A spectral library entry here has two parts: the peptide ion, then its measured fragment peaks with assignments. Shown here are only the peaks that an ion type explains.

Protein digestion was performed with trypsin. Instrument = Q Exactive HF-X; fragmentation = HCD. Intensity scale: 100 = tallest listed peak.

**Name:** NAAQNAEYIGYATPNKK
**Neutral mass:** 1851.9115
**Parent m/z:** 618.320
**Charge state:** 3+
M/Z | Height | Annotation
--- | --- | ---
129.104 | 50 | y1-H2O
136.078 | 74 | immonium Y
147.115 | 23 | y1
158.095 | 100 | a2
186.090 | 89 | b2
200.106 | 20 | int AQ
212.105 | 12 | int PN
240.102 | 14 | b3-NH3
315.132 | 12 | int NAE
340.203 | 16 | int PNK
486.309 | 59 | y4
587.362 | 25 | y5
658.399 | 31 | y6
699.314 | 12 | b7
734.885 | 23 | y13^2
789.911 | 14 | y14-H2O^2
790.404 | 50 | y14-NH3^2
798.916 | 12 | y14^2
821.463 | 19 | y7
834.435 | 34 | y15^2
878.484 | 99 | y8
991.570 | 29 | y9
1154.636 | 22 | y10
1283.683 | 13 | y11
Chance of being right: 0.99

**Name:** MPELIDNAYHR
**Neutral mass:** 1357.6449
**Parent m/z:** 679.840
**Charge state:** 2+
M/Z | Height | Annotation
--- | --- | ---
102.057 | 39 | immonium E
110.073 | 24 | immonium H
136.078 | 100 | immonium Y
175.121 | 42 | y1
358.147 | 18 | b3
614.317 | 28 | y10^2
775.358 | 28 | y6
888.441 | 24 | y7
1001.528 | 17 | y8
Chance of being right: 0.99

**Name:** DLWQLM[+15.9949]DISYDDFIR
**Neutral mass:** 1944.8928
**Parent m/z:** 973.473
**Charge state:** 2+
M/Z | Height | Annotation
--- | --- | ---
159.094 | 100 | immonium W
229.122 | 18 | b2
415.201 | 26 | b3
543.263 | 20 | b4
550.306 | 20 | y4
828.400 | 19 | y6
915.431 | 75 | y7
1028.520 | 22 | y8
1143.550 | 35 | y9
1290.582 | 34 | y10
1339.667 | 24 | y11-CH4SO
1403.665 | 30 | y11
Chance of being right: 0.90